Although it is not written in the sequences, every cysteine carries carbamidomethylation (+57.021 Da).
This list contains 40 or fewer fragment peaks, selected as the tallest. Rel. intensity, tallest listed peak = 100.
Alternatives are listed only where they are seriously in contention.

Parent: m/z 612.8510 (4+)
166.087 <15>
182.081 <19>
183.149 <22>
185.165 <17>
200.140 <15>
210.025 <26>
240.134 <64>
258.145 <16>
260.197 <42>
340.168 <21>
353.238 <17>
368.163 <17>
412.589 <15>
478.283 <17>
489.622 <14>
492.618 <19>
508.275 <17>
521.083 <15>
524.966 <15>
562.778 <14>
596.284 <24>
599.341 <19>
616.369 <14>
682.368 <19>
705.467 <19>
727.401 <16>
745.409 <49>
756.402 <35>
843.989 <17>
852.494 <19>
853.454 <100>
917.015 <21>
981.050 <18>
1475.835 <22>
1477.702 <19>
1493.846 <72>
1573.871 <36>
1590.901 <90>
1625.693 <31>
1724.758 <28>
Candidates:
1) KVKKSAKKAHEEEPIEQVEKL, 90%
Modified residues: none; Calculated mass: 2447.3748 Da; Error: +0.0 ppm; Share of listed intensity explained: 52%; Protein's organism: Caenorhabditis elegans; Order taken from the database: K1-E11, V18-E19, K20-L21
Matched peaks: 260.197: y2; 616.369: y5; 745.409: y6; 478.283: y8(2+); 412.589: b11(3+); 1493.846: b13; 1590.901: b14; 852.494: b15(2+); 917.015: b16(2+); 981.050: b17(2+); 599.341: y5-NH3; 727.401: y6-H2O; 1475.835: b13-H2O; 1573.871: b14-NH3; 843.989: b15-NH3(2+); 200.140: internal AK; 240.134: internal EK-H2O; 258.145: internal EK

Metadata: Biological source: Caenorhabditis elegans. The protease here was chymotrypsin.